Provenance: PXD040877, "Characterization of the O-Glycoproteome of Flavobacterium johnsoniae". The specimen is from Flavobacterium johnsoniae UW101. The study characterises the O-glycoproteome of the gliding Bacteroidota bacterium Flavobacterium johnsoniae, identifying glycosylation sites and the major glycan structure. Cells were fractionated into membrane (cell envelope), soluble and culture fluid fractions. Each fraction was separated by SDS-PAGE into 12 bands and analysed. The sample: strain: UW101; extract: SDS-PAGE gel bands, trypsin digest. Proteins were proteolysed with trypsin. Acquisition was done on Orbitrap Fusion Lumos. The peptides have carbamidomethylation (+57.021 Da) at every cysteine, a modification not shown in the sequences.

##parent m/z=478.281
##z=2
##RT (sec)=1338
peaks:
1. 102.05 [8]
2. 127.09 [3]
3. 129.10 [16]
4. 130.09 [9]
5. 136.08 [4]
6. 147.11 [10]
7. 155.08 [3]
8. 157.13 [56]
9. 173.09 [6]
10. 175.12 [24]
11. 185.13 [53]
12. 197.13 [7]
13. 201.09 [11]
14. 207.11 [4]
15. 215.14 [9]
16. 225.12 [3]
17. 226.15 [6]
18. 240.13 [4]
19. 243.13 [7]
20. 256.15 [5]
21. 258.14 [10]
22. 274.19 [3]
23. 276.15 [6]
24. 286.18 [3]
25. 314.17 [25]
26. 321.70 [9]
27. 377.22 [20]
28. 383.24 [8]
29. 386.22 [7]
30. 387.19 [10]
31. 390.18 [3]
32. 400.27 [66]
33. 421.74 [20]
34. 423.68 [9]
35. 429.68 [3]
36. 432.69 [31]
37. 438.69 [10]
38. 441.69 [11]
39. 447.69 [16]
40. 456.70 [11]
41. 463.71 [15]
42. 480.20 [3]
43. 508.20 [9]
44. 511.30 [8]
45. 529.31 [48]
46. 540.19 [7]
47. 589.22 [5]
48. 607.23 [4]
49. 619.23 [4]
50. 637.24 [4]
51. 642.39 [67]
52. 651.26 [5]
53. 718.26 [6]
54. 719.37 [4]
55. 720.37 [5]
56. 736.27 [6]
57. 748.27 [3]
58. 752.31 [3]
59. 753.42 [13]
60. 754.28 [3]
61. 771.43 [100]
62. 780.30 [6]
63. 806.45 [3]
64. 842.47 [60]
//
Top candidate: LAEIEPKR (secure, 99%)
Modified residues: none
Backbone bonds with an ion: 6 of 7
Precursor neutral mass: 954.547 Da
Order not fixed by the main ion series: P6-K7
Marked peaks: imm E = 102.05 | a2 = 157.13 | internal-AE-CO = 173.09 | y1 = 175.12 | b2 = 185.13 | internal-AE = 201.09 | internal-EI-CO = 215.14 | internal-EI-H2O = 225.12 | internal-PK = 226.15 | internal-EI = 243.13 | y4-H2O 2+ = 256.15 | a3 = 286.18 | b3 = 314.17 | y5 2+ = 321.70 | y6-H2O 2+ = 377.22 | y3-NH3 = 383.24 | y6 2+ = 386.22 | y3 = 400.27 | y7 2+ = 421.74 | y4-H2O = 511.30 | y4 = 529.31 | y5 = 642.39 | y6-H2O = 753.42 | y6 = 771.43 | y7 = 842.47